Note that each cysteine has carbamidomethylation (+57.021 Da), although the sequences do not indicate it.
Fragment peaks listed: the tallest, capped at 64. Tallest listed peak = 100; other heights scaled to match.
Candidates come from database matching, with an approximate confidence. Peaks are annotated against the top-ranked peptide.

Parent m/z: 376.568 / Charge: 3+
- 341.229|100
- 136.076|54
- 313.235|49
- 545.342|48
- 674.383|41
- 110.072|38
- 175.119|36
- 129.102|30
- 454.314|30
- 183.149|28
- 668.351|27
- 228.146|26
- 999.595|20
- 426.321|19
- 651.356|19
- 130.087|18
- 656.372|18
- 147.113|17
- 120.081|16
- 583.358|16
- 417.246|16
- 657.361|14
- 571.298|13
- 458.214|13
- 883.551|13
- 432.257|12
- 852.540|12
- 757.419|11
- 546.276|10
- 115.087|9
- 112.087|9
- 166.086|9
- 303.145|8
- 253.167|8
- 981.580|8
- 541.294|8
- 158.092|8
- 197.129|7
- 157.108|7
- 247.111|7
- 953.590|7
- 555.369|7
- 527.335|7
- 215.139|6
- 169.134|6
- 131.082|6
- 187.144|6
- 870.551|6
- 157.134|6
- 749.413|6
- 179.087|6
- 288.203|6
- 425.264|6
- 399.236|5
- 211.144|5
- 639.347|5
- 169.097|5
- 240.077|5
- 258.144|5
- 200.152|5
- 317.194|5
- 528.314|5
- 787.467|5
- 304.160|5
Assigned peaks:
ion	m/z
y1	147.11
y3	432.26
y4	545.34
y5	674.38
y6	787.47
b2	228.15
b3	341.23
b4	454.31
b5	583.36
b7	852.54
b8	981.58
y1-H2O	129.10
y1-NH3	130.09
y2-H2O	258.14
y4-H2O	527.34
y4-NH3	528.31
y5-H2O	656.37
y5-NH3	657.36
a2	200.15
a3	313.24
a4	426.32
a8	953.59
internal ELR	399.24
immonium R-NH3	112.09
Best hit: RALIELREK
Est. probability: 99%
Alternatives: none close
Mods: none
Formula: C49H90N16O14
Calculated mass: 1126.6822 Da
Matched intensity: 51%
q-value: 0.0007
Precursor neutral mass: 1126.682 Da
Order not fixed by the main ion series: R1-A2

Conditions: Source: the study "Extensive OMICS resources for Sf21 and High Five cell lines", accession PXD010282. Organisms in this study: Spodoptera frugiperda and Trichoplusia ni. Experimental condition: strain: Sf21; material: cells; extract: tryptic peptides, high pH reversed-phase prefractionated; method: MaxQuant Andromeda peak list, HCD FTMS. The protease here was trypsin. These are deconvoluted peaks, so an ion of higher charge, the precursor included, can appear at its 1+ m/z.